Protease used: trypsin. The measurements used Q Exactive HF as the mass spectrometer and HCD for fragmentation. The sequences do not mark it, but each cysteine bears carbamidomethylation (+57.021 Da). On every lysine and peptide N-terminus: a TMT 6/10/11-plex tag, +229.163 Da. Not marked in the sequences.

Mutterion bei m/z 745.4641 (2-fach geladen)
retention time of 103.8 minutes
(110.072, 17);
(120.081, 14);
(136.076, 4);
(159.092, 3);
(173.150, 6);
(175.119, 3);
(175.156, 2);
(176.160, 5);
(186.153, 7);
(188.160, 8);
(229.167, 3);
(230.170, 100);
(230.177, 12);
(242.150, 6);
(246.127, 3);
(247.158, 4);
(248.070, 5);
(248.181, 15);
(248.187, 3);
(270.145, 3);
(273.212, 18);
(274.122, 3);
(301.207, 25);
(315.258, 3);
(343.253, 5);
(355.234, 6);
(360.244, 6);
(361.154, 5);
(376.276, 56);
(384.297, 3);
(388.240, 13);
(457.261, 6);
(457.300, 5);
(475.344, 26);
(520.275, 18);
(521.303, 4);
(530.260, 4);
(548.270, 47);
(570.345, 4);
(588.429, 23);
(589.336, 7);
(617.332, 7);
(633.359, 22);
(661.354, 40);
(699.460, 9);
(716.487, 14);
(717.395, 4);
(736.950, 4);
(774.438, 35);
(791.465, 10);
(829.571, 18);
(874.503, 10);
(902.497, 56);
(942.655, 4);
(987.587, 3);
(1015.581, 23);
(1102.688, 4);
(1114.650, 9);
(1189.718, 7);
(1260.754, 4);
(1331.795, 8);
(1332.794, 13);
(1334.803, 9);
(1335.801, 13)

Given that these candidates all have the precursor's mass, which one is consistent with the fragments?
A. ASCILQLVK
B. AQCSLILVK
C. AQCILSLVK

A - ASCILQLVK. Matches (b and y ions) = 16 for A, 8 for B and 8 for C.

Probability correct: 0.99
Assignments:
intact tag: 230.170
y1: 376.276
b6: 902.497
b3: 548.270
b4: 661.354
b5: 774.438
y2: 475.344
b1: 301.207
b7: 1015.581
y3: 588.429
a4: 633.359
a1: 273.212
y5: 829.571
a3: 520.275
y4: 716.487
b2: 388.240
a6: 874.503
b8: 1114.650
y4-NH3: 699.460
y8: 1189.718
a2: 360.244
internal LQ: 242.150
internal ILQ: 355.234
internal SC: 248.070
internal SCI: 361.154
y7: 1102.688
y6: 942.655
b3-H2O: 530.260
parent-NH3 2+: 736.950
a7: 987.587
internal CI-CO: 246.127
internal CI: 274.122